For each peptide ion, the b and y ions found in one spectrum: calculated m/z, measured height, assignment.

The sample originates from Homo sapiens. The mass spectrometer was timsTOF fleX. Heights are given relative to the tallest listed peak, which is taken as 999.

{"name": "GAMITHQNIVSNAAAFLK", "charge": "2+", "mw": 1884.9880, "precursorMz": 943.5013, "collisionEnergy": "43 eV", "data": [[920.520, 222, "y9"], [966.483, 222, "b9"], [1033.604, 955, "y10"], [1065.551, 999, "b10"], [1147.647, 577, "y11"]]}

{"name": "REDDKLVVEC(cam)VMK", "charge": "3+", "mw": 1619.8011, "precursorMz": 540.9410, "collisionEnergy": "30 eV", "data": [[666.295, 83, "y5"], [765.363, 124, "y6"], [856.452, 41, "b7"], [864.432, 223, "y7"], [955.521, 230, "b8"], [977.516, 999, "y8"], [1084.563, 207, "b9"]]}

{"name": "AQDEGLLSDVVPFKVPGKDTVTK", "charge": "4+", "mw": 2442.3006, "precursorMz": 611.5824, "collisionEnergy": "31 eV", "data": [[845.473, 327, "y8"], [848.451, 445, "b16(2+)"], [915.522, 736, "y17(2+)"], [929.421, 209, "b9"], [944.541, 490, "y9"], [1000.575, 454, "y19(2+)"], [1028.490, 999, "b10"]]}

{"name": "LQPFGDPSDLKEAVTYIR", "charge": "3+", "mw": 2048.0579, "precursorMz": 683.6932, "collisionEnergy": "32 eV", "data": [[782.404, 274, "y14(2+)"], [851.462, 803, "y7"], [855.938, 960, "y15(2+)"], [904.465, 999, "y16(2+)"], [957.431, 490, "b9"], [968.494, 450, "y17(2+)"], [979.557, 431, "y8"], [1070.515, 274, "b10"], [1092.641, 411, "y9"]]}

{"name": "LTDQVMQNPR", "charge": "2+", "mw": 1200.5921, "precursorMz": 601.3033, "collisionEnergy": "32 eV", "data": [[645.314, 442, "y5"], [688.333, 426, "b6"], [744.382, 868, "y6"], [872.441, 950, "y7"], [930.435, 491, "b8"], [987.468, 999, "y8"], [1088.515, 982, "y9"]]}

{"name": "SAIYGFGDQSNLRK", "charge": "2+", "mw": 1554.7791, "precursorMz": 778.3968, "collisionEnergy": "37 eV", "data": [[811.362, 999, "b8"], [860.458, 806, "y7"], [917.480, 854, "y8"], [939.421, 161, "b9"], [1026.453, 387, "b10"], [1064.548, 516, "y9"], [1121.570, 693, "y10"]]}

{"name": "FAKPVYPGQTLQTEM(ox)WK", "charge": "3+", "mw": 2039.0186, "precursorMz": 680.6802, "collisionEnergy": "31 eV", "data": [[838.376, 515, "y6"], [847.416, 605, "y14(2+)"], [860.466, 757, "b8"], [911.464, 726, "y15(2+)"], [946.982, 833, "y16(2+)"], [951.460, 999, "y7"], [988.525, 197, "b9"], [1052.508, 848, "y8"], [1089.573, 424, "b10"], [1202.657, 151, "b11"]]}

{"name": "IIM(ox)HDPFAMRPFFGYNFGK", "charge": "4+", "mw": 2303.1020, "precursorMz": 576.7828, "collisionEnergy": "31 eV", "data": [[614.802, 943, "b10(2+)"], [832.399, 721, "y7"], [839.914, 537, "y14(2+)"], [870.418, 407, "b7"], [897.427, 703, "y15(2+)"], [920.439, 370, "b15(2+)"], [965.956, 999, "y16(2+)"], [1076.520, 185, "y9"], [1232.621, 962, "y10"]]}

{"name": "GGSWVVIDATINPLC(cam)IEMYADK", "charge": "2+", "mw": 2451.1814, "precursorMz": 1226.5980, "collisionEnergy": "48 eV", "data": [[814.409, 505, "b8"], [869.407, 314, "y7"], [885.446, 685, "b9"], [986.494, 999, "b10"], [1099.578, 112, "b11"], [1239.575, 640, "y10"]]}